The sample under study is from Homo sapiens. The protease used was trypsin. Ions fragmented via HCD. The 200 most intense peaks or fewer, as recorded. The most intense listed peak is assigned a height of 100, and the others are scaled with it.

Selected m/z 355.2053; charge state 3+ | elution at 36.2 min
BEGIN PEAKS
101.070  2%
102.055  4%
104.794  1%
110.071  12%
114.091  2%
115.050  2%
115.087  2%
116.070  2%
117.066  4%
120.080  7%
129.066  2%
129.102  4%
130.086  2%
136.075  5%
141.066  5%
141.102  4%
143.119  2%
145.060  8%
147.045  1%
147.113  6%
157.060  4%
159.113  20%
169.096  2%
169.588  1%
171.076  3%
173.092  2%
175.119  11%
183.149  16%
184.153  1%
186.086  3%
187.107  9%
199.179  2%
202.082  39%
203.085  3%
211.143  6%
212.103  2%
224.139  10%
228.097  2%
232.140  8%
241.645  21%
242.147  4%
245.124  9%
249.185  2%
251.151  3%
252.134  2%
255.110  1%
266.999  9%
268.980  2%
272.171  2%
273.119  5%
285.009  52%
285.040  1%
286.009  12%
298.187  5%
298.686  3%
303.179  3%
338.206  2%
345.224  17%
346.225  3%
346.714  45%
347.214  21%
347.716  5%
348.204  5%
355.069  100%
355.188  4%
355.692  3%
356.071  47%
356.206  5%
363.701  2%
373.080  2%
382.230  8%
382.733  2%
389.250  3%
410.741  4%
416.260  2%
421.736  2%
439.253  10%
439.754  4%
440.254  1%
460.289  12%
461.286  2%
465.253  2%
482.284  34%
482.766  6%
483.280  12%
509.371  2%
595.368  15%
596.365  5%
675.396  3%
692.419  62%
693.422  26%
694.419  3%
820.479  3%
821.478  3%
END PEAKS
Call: VSGGAPLHLGR - high
Chemical formula: C46H78N16O13 | Theoretical neutral mass: 1062.5934 Da | Intensity explained: 56% | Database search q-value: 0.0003 | Species: Homo sapiens
Annotated peaks:
101.070 → int GA-28
110.071 → H immonium
115.050 → int GG
117.066 → int SG-28
129.066 → int GA
145.060 → int SG
159.113 → a2
169.096 → b2-18
175.119 → y1
183.149 → int PL-28
184.153 → int PL-28 iso1
186.086 → int GGA
187.107 → b2
202.082 → int SGG
203.085 → int SGG iso1
211.143 → int PL
232.140 → y2
241.645 → y4^2
242.147 → y4^2 iso1
251.151 → int LH
273.119 → int SGGA
298.187 → y5^2
298.686 → y5^2 iso1
345.224 → y3
346.225 → y3 iso1
346.714 → y6^2
347.214 → y6^2 iso1
347.716 → y6^2 iso2
348.204 → int PLH
382.230 → y7^2
382.733 → y7^2 iso1
410.741 → y8^2
439.253 → y9^2
439.754 → y9^2 iso1
440.254 → y9^2 iso2
461.286 → int PLHL
465.253 → y4-17
482.284 → y4
482.766 → y10^2
595.368 → y5
675.396 → y6-17
692.419 → y6
693.422 → y6 iso1
694.419 → y6 iso2
820.479 → y8
821.478 → y8 iso1